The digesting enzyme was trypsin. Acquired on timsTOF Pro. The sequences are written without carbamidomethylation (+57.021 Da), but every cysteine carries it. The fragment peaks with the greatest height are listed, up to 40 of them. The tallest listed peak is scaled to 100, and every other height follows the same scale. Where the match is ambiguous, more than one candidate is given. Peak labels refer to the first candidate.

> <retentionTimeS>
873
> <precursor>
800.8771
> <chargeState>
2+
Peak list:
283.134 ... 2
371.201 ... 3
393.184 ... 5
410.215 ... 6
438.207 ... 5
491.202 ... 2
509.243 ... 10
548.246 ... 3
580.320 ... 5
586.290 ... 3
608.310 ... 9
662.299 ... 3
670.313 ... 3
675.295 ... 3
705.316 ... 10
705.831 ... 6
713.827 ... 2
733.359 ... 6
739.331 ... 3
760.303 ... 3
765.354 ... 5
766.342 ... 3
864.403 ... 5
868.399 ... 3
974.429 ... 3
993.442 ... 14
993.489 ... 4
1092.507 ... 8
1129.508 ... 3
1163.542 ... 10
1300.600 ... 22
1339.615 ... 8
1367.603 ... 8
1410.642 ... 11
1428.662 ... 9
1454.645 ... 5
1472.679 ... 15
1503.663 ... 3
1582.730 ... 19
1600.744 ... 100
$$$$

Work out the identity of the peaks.
y3+ (371.201), y5+ (586.290), y6+ (733.359), y7+ (864.403), y8+ (993.442), y9+ (1092.507), y10+ (1163.542), y11+ (1300.600), y12+ (1428.662), y13++ (765.354), b4+ (438.207), b5+ (509.243), b6+ (608.310), b8+ (868.399), b10+ (1129.508), b12+ (1367.603), b13+ (1454.645), y12-H2O+ (1410.642), y12-H2O++ (705.831), b3-H2O+ (283.134), b12-H2O++ (675.295), a4+ (410.215), a6+ (580.320), a12+ (1339.615), precursor+ (1600.744)

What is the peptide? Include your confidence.
- ATQHAVEMFNTHSK (confidence 99%)

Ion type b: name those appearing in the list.
b4, b5, b6, b8, b10, b12 and b13.

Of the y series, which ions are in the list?
y3, y5, y6, y7, y8, y9, y10, y11, y12 and y13.

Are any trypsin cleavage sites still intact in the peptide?
No missed cleavages.

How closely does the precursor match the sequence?
Theory gives m/z 800.8805; the error is then -4.2 ppm.